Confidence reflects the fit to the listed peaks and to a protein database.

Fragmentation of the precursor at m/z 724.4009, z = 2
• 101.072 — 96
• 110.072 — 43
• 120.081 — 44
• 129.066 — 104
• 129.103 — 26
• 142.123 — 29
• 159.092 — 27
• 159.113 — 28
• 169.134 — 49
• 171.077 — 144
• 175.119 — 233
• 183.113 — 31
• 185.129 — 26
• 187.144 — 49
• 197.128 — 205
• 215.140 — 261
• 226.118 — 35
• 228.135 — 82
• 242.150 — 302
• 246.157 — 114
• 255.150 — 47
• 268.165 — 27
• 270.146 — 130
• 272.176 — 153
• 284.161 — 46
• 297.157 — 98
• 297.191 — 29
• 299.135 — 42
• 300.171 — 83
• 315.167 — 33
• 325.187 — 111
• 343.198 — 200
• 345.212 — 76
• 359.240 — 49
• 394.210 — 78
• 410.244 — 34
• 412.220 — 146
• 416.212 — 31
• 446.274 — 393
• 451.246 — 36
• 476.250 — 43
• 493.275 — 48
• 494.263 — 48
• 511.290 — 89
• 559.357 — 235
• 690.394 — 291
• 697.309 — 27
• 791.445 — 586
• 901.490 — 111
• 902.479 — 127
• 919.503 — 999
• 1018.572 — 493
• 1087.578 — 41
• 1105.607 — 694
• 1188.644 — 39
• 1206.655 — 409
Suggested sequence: GALTSVQTMISLAR (99%)
Chemical formula: C61H110N18O20S | Mass error: +0.6 ppm | Explained intensity: 83% | Cleavages seen: 12 of 13 | Precursor neutral mass: 1446.787 Da | Residues the ladder does not order: G1-A2
Peaks accounted for: y8 = 919.503, y10 = 1105.607, y7 = 791.445, y9 = 1018.572, y11 = 1206.655, y4 = 446.274, b3 = 242.150, y6 = 690.394, int LT = 215.140, y5 = 559.357, y1 = 175.119, int LT-18 = 197.128, b4 = 343.198, b5-18 = 412.220, y8-17 = 902.479, y2 = 246.157, b4-18 = 325.187, y8-18 = 901.490, b2 = 129.066, int SVQ-18 = 297.157, a2 = 101.072, b6-18 = 511.290, int VQ = 228.135, y3 = 359.240, int LT-28 = 187.144, y11-18 = 1188.644, y8-18(2+) = 451.246, int SVQ = 315.167, int TSVQ = 416.212, int AL = 185.129

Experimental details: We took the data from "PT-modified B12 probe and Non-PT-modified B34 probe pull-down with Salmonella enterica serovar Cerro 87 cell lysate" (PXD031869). In terms of species, the sample is from Salmonella enterica subsp. enterica serovar Cerro. Sample details: strain: Cerro 87; material: cell lysate pull-down; medium: LB; treatment: PT-modified DNA probe B12 pull-down. Proteins were proteolysed with trypsin. Instrument of acquisition: Q Exactive.